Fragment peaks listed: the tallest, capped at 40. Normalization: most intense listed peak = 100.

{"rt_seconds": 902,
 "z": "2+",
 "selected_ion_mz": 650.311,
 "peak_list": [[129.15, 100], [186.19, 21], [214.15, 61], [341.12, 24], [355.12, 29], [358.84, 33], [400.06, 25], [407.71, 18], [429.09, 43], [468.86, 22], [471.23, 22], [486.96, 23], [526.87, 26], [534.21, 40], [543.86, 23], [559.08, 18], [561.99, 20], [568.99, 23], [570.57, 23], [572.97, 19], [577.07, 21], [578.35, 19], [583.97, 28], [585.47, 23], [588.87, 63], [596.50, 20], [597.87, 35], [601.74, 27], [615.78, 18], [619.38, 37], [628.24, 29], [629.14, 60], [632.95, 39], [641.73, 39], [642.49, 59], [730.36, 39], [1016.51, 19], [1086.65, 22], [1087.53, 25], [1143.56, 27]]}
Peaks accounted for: 129.15 (a(1)), 214.15 (b(2)), 641.73 (parent-H2O^2), 730.36 (y(7)), 1143.56 (y(12)), 400.06 (b(4)), 543.86 (y(11)^2), 1086.65 (y(11)), 471.23 (b(5)), 186.19 (a(2) or y(2)-H2O)
Proposed peptides:
  [Carbamidomethyl]-VGADAVC[Carbamidomethyl]HGATGK	tentative, 55%
  anything else	tentative, 45%
Measured neutral mass: 1298.607 Da

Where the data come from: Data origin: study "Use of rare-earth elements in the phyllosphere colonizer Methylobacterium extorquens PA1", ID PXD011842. The sample was obtained from Methylorubrum extorquens PA1. Sample details: strain: PA1; material: bacterial cells. Cleavage enzyme: trypsin. Mass spectrometer: Orbitrap Fusion. Fragmentation method: HCD. Fragment masses are of low resolution, good to about 0.5 m/z.